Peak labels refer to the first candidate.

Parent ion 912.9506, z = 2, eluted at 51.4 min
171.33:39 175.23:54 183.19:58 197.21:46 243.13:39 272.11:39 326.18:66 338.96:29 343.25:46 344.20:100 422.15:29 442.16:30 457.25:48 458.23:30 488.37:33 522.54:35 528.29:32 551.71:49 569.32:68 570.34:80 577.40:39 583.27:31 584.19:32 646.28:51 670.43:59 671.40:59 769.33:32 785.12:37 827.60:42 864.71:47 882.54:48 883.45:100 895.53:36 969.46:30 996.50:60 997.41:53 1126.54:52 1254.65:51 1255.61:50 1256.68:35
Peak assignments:
y1	175.23
y2	272.11
y3	343.25
y5	569.32
y6	670.43
y8	882.54
y10	1126.54
y11	1255.61
b3	344.20
b4	457.25
b5	570.34
b2-18	197.21
b3-18	326.18
Leading candidate: LTELLEEN[Deamidated]PDTPEAPR
Certainty: 70%
Precursor neutral mass: 1823.887 Da

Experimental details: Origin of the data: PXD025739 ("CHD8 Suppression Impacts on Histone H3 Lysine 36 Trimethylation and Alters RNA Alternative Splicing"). Sample organism: Homo sapiens. The study examines how suppression of the autism-associated chromatin remodeler CHD8 affects histone marks and alternative splicing in human iPSC-derived neural progenitors. The mass spectrometry part maps the CHD8 interactome by immunoprecipitating endogenous CHD8 from nuclear extracts with two independent antibodies (N- and C-terminal) against IgG controls, in biological replicates. Conditions of this sample: strain: iPSC-derived neural progenitor line GM8330-8; material: nuclear fraction; treatment: CHD8 immunoprecipitation (antibody NB100-60418, C-terminal); extract: co-immunoprecipitate, in-gel trypsin digest. Proteins were proteolysed with trypsin. The spectra come from Orbitrap Fusion, and fragmentation was by HCD. Fragment tolerance: 0.5 m/z.